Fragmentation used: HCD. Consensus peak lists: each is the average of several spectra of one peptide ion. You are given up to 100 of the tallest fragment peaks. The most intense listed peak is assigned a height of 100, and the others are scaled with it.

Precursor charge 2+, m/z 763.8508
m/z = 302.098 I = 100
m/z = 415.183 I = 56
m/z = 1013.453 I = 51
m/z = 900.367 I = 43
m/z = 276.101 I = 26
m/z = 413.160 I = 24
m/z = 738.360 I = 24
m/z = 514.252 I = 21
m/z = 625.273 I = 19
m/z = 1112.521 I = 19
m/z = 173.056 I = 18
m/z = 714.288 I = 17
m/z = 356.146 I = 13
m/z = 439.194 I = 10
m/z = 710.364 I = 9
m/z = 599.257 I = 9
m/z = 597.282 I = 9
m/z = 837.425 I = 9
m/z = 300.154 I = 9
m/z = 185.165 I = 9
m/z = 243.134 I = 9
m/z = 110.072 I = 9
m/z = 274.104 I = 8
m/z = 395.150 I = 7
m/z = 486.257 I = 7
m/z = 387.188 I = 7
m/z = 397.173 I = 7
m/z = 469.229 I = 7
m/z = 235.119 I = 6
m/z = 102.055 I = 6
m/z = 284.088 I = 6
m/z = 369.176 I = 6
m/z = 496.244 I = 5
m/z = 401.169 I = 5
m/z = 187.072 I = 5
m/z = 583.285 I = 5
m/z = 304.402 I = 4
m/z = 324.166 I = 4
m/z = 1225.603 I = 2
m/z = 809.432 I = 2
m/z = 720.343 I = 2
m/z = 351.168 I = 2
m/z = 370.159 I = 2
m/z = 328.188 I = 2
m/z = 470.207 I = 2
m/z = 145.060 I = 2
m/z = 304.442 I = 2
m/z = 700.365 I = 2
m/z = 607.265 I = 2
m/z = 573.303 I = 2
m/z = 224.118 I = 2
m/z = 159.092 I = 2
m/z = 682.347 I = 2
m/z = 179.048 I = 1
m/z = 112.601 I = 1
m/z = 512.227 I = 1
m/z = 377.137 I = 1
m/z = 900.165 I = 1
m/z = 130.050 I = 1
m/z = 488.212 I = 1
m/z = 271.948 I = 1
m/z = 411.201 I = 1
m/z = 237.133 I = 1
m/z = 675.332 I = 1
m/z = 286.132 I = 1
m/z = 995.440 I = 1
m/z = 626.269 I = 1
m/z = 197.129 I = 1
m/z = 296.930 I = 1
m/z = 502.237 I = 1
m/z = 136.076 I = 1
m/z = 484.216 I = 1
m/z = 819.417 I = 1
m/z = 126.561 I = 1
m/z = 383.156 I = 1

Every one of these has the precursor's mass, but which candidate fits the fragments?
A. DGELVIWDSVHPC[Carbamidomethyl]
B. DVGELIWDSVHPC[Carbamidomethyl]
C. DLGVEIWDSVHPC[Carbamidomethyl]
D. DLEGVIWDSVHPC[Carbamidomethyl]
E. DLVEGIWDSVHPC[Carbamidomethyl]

Answer: A

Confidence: 99%
Marked peaks: [(179.048, "y1"), (276.101, "y2"), (413.160, "y3"), (512.227, "y4"), (599.257, "y5"), (714.288, "y6"), (900.367, "y7"), (1013.453, "y8"), (1112.521, "y9"), (1225.603, "y10"), (173.056, "b2"), (302.098, "b3"), (415.183, "b4"), (514.252, "b5"), (395.150, "y3-H2O"), (995.440, "y8-H2O"), (284.088, "b3-H2O"), (397.173, "b4-H2O"), (496.244, "b5-H2O"), (145.060, "a2"), (274.104, "a3"), (387.188, "a4"), (486.257, "a5"), (187.072, "int. GE"), (235.119, "int. HP"), (237.133, "int. VH"), (243.134, "int. EL"), (300.154, "int. GEL"), (324.166, "int. SVH"), (439.194, "int. DSVH"), (488.212, "int. WDSV"), (502.237, "int. IWDS"), (102.055, "Imm-E"), (110.072, "Imm-H"), (159.092, "Imm-W")]